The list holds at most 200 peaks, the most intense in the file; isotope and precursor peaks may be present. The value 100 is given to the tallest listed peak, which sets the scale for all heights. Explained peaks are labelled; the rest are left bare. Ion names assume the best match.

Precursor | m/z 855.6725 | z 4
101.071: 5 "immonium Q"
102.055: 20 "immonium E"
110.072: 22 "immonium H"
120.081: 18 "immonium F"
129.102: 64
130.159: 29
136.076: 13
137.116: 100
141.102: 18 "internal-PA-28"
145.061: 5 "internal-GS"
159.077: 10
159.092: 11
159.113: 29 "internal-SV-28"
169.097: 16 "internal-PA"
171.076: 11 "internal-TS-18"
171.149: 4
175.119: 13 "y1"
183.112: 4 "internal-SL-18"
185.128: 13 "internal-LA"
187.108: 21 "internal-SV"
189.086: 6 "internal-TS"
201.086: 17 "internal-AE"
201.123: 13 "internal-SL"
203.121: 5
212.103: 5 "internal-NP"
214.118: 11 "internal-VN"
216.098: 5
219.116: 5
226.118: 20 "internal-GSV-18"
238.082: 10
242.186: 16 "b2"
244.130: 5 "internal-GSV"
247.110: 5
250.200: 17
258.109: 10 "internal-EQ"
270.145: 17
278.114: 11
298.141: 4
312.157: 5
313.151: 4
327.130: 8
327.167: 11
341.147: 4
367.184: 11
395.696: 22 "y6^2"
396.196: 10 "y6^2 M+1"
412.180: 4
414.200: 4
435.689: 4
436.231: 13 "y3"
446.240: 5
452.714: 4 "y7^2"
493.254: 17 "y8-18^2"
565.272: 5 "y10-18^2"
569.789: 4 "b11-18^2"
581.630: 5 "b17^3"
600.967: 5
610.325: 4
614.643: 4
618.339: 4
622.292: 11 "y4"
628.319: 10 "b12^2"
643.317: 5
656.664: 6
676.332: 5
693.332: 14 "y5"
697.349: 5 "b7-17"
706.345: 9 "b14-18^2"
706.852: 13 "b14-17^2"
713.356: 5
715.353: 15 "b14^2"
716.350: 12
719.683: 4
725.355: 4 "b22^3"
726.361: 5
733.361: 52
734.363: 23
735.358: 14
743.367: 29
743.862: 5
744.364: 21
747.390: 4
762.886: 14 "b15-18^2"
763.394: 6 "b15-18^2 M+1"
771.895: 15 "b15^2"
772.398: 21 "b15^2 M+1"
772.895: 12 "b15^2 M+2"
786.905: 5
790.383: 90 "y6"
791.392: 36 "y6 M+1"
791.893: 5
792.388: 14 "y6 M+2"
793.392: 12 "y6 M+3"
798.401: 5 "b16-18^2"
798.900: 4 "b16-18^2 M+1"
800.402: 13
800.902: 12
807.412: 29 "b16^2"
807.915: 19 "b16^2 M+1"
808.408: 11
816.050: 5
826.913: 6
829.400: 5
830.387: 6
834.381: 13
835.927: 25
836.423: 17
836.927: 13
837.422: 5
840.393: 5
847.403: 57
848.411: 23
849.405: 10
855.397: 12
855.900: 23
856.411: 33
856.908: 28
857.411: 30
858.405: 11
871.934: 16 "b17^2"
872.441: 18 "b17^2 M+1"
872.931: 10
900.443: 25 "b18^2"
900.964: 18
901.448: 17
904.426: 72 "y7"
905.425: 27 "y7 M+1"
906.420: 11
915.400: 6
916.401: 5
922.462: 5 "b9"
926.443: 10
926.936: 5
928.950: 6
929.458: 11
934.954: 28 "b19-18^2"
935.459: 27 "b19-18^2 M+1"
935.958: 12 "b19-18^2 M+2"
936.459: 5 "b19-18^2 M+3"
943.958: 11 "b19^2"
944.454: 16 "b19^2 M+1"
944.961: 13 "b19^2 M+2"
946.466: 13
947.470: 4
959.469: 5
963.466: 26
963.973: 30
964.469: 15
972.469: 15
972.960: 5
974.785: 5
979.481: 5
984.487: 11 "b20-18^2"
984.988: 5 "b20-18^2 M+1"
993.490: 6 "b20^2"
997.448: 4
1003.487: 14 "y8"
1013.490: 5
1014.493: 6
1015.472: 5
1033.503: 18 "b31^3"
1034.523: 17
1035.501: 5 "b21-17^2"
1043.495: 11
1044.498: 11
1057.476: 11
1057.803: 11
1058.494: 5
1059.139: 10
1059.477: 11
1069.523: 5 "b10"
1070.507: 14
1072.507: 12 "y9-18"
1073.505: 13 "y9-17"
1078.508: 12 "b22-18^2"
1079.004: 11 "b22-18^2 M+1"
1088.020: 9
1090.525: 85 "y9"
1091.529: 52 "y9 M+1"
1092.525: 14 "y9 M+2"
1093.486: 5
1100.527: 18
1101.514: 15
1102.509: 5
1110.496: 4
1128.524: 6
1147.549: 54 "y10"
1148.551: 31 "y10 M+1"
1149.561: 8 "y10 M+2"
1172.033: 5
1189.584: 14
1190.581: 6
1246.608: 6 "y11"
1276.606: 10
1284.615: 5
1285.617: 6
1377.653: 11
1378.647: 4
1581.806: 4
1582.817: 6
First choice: LKTEQGGAHFSVSSLAEGSVTSVGSVNPAE[Carbamidomethyl]NFR (45%) / LKTEQGGAHFSVSSLAE[Carbamidomethyl]GSVTSVGSVNPAENFR (35%)
Same sequence; the site is what is uncertain.
Precursor neutral mass: 3418.661 Da

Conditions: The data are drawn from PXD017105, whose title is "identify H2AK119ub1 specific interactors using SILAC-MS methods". Species sampled: Homo sapiens. Recorded for this sample: strain: HEK293T; material: nuclear extract pull-down; extract: mononucleosome pull-down, in-gel digest; bait: H2AK119ub1 mononucleosome and unmodified H2A mononucleosome mixed. Protease used: trypsin. The instrument in this experiment was Q Exactive; ions were fragmented by HCD.